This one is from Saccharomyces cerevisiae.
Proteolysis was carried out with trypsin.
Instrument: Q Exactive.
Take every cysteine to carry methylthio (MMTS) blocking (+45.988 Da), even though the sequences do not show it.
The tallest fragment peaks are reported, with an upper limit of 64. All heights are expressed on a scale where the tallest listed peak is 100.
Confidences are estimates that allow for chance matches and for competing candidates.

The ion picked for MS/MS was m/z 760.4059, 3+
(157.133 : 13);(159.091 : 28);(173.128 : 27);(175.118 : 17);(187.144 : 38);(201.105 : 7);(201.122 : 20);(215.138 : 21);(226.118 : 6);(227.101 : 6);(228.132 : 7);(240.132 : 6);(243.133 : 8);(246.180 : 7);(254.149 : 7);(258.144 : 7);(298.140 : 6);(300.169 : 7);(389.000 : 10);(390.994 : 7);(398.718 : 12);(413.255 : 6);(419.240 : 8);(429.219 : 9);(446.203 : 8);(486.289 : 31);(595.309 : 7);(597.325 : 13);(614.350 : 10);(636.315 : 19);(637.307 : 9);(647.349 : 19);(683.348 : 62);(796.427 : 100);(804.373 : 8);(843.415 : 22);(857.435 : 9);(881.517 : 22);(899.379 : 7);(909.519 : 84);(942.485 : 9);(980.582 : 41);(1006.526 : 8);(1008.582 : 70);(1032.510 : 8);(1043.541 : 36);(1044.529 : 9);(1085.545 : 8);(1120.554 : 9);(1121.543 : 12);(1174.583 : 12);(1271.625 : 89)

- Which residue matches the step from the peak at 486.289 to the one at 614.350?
  Subtraction gives 128.061, which matches the residue mass of glutamine (Q) (128.059).

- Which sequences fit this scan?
  RDPVSGAILVPMTVNDQPIEK - 0.99

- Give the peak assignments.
  int. TV-CO 173.128, int. TV 201.122, int. IE-CO 215.138, b4-NH3 2+ 226.118, int. IE 243.133, y2-H2O 258.144, b6-NH3 2+ 298.140, b8 2+ 398.718, int. MTVN 446.203, y4 486.289, y5-NH3 597.325, y5 614.350, y11 2+ 636.315, b7 683.348, b8 796.427, y7 843.415, a9 881.517, b9 909.519, y8 942.485, a10 980.582, b10 1008.582, y9 1043.541, y10 1174.583, y11 1271.625

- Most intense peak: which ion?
  m/z: 796.427 | Ion: b8 | Description: the first 8 residues (RDPVSGAI), charge 1+